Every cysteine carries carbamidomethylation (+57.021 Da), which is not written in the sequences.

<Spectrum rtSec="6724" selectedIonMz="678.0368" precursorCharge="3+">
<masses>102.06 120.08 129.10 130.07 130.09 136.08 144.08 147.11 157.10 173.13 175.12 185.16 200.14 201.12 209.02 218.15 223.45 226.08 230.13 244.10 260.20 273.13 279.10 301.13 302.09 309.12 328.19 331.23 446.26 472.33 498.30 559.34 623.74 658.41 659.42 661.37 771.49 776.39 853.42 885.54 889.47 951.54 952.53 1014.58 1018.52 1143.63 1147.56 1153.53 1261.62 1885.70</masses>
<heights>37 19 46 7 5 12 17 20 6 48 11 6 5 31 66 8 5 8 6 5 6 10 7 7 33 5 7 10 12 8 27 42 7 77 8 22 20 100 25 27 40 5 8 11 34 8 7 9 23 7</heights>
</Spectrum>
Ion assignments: 147.11: y1 +K, 218.15: y2 +A, 331.23: y3 +L, 446.26: y4 +D, 559.34: y5 +I, 658.41: y6 +V, 771.49: y7 +L, 885.54: y8 +N, 1014.58: y9 +E, 1143.63: y10 +E, 498.30: b4, 661.37: b5 +Y, 776.39: b6 +D, 889.47: b7 +L, 1018.52: b8 +E, 1147.56: b9 +E, 1261.62: b10 +N, 129.10: y1-H2O, 130.09: y1-NH3, 200.14: y2-H2O, 201.12: y2-NH3, 120.08: b2-NH3²⁺, 279.10: internal YD, 328.19: internal VID, 102.06: E immonium, 136.08: Y immonium
Top candidate: RVEIYDLEENLVIDLAK
Confidence in the match: firm
Chemical formula: C91H150N22O30
Backbone bonds with an ion: 13 of 16
Protein: 6-phosphogluconolactonase 3, chloroplastic (PGL3, Q84WW2)
Location: 82-98
Taxon: Arabidopsis thaliana

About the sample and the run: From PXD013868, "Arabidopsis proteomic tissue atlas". Sample source (organism): Arabidopsis thaliana. Sample conditions: strain: Columbia-0; genotype: wild type. Protease for the digest: trypsin. Fragmentation: HCD; instrument: Q Exactive HF.